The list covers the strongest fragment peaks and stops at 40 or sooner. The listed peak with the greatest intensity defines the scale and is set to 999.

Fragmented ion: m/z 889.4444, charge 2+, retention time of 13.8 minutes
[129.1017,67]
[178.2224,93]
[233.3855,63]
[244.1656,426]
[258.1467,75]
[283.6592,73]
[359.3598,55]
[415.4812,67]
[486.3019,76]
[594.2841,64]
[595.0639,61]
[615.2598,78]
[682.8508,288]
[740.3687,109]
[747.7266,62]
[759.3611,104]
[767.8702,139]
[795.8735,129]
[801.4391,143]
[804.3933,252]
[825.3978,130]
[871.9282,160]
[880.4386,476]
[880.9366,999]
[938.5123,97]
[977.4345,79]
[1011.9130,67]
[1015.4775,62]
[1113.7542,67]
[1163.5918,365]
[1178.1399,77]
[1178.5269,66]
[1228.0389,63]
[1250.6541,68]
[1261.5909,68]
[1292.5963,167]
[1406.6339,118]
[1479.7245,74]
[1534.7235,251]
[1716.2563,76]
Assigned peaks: precursor-NH3^2+ = 880.94, precursor-H2O^2+ = 880.44, y2 = 244.17, y12^2+ = 682.85, y14^2+ = 804.39, b14 = 1534.72, b12 = 1292.60, y7 = 801.44, b14^2+ = 767.87, y14-NH3^2+ = 795.87, b13 = 1406.63, y13^2+ = 740.37, b14-NH3^2+ = 759.36, y8 = 938.51, b9 = 977.43, y4 = 486.30, y13 = 1479.72, y11 = 1250.65, y1-H2O = 129.10
Rank 1: GIQDNSPQHSVENKPK
Confidence: firm
Modifications: none
Monoisotopic mass: 1776.8755 Da
Precursor error: -0.7 ppm
Cleavages seen: 9 of 15
Neutral mass: 1776.874 Da

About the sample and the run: The sample: run type: standard. The peptide ions were fragmented by HCD. No biological sample was used; the peptides were synthesised.